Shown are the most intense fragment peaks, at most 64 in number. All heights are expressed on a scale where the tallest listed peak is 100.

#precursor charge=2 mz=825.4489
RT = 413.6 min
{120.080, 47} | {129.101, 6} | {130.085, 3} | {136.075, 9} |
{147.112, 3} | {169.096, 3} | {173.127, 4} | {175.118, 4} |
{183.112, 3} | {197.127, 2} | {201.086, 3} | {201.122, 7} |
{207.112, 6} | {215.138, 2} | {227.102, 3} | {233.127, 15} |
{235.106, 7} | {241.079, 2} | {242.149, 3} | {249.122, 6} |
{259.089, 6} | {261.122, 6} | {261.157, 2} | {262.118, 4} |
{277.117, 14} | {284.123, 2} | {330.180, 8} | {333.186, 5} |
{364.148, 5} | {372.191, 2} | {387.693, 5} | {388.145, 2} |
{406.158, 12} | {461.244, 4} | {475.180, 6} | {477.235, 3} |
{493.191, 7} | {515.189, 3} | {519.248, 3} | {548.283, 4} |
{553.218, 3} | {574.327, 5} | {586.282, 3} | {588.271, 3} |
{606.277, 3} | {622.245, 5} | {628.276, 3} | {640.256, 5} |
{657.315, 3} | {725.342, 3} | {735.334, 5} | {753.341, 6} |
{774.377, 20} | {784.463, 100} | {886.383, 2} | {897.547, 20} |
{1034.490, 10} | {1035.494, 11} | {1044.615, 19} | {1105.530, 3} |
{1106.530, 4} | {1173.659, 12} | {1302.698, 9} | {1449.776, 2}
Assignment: ISFEEFLPILQASR (0.99)
Molecular formula: C77H120N18O22; Calculated monoisotopic mass: 1648.8825 Da; Matched intensity: 68%; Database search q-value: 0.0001; Protein match: EF-hand domain-containing protein (TRIADDRAFT_60842, B3S9B3); Location: 63-76; Measured neutral mass: 1648.883 Da; Stretches of unproven order: I1-S2, P8-I9, A12-S13
Identified fragments:
175.118 y(1)
333.186 y(3)
461.244 y(4)
574.327 y(5)
784.463 y(7)
897.547 y(8)
1044.615 y(9)
1173.659 y(10)
1302.698 y(11)
1449.776 y(12)
201.122 b(2)
477.235 b(4)
606.277 b(5)
753.341 b(6)
183.112 b(2)-18
330.180 b(3)-18
735.334 b(6)-18
173.127 a(2)
725.342 a(6)
207.112 int SF-28
235.106 int SF
241.079 int EE-18
242.149 int LQ
249.122 int FE-28
259.089 int EE
261.157 int FL
277.117 int FE
364.148 int SFE
388.145 int FEE-18
406.158 int FEE
493.191 int SFEE
120.080 imm F

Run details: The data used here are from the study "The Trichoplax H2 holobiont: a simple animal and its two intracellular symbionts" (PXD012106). The biological material was derived from Trichoplax sp. H2. FASP digestion of pooled Trichoplax (10 or 30 animals), 0.8-3 ug peptide, nanoLC 75 cm C18 column with 460 min gradient, Q Exactive Plus. The proteins were cleaved with trypsin. The fragmentation method was HCD.